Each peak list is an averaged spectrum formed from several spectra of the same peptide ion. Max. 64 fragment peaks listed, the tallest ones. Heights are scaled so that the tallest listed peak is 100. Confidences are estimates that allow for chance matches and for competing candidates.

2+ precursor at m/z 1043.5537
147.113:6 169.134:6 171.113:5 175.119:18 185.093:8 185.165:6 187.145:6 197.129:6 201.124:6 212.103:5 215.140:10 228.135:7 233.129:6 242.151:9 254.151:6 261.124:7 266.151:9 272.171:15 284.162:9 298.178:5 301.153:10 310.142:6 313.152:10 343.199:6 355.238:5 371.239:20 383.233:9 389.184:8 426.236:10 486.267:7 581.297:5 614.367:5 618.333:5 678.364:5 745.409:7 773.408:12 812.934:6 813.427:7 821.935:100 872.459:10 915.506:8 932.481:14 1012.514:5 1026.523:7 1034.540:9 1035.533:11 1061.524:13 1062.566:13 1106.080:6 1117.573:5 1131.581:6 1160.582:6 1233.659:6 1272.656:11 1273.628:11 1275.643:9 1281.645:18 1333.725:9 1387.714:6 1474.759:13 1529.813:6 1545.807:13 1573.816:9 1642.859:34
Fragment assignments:
m/z 175.119: y1 +R
m/z 371.239: y3 +VP
m/z 486.267: y4 +D
m/z 614.367: y5 +K
m/z 745.409: y6 +M
m/z 915.506: y8 +GI
m/z 1062.566: y9 +F
m/z 1333.725: y12 +TGI
m/z 1545.807: y14 +PD
m/z 773.408: y14++
m/z 1642.859: y15 +P
m/z 821.935: y15++
m/z 872.459: y16++ +T
m/z 215.140: b2 +LT
m/z 343.199: b4 +GA
m/z 812.934: y15-H2O++
m/z 813.427: y15-NH3++
m/z 197.129: b2-H2O
m/z 254.151: b3-H2O
m/z 426.236: b5-H2O
m/z 187.145: a2
m/z 1034.540: parent-H2O++
m/z 171.113: int(GI)
m/z 310.142: int(PPD)
m/z 581.297: int(PPDTGI)
Leading candidate: LTGATPPDTGIFGIMKDVPR - almost certain
Mods: none
Monoisotopic mass: 2085.0929 Da
Matched intensity: 52%
Species: Escherichia coli
Stretches of unproven order: L1-T2, G3-A4, P7-D8, T9-I11, G13-I14, V18-P19

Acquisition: Sampled organism(s): Escherichia coli. Ion dissociation was performed by HCD.